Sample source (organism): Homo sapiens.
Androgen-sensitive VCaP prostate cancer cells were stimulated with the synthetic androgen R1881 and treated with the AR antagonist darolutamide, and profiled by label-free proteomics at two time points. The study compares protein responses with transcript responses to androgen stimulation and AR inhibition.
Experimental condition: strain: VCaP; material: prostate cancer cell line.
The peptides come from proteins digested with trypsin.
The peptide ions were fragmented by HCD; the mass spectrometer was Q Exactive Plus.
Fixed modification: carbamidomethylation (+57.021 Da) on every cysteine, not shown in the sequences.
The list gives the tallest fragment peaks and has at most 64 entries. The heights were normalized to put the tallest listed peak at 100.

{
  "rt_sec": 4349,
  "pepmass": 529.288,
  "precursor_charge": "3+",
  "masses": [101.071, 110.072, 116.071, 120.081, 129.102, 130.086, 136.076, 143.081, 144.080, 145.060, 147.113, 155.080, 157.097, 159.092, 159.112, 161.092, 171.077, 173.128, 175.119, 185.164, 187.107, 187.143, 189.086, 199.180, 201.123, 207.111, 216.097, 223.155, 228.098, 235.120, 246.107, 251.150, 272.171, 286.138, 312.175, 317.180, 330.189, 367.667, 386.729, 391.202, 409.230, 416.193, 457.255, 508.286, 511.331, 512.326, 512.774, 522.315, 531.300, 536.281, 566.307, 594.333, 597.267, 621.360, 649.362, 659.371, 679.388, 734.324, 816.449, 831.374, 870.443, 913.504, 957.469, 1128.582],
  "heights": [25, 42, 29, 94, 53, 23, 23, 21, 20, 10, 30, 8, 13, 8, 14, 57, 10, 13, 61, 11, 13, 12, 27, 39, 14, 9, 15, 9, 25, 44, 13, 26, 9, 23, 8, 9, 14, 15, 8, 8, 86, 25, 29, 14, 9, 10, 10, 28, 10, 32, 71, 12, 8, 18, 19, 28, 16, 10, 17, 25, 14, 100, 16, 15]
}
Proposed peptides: {"TSGVLSQPHLPFFR": "99%"}
Mods: none; Chemical formula: C74H112N20O19; Calculated monoisotopic mass: 1584.8413 Da; Share of listed intensity explained: 40%; Bonds covered: 8 of 13; Protein: Dual specificity mitogen-activated protein kinase kinase 7 (MAP2K7, O14733); Order not fixed by the main ion series: T1-S2, V4-L5, S6-Q7, P11-F13
Labelled peaks: Q immonium (101.071), H immonium (110.072), F immonium (120.081), a2 (161.092), b2-18 (171.077), y1 (175.119), b2 (189.086), b3-18 (228.098), b3 (246.107), y7^2 (457.255), y8-17^2 (512.774), y4 (566.307), y5 (679.388), y6 (816.449), y7 (913.504), y9 (1128.582)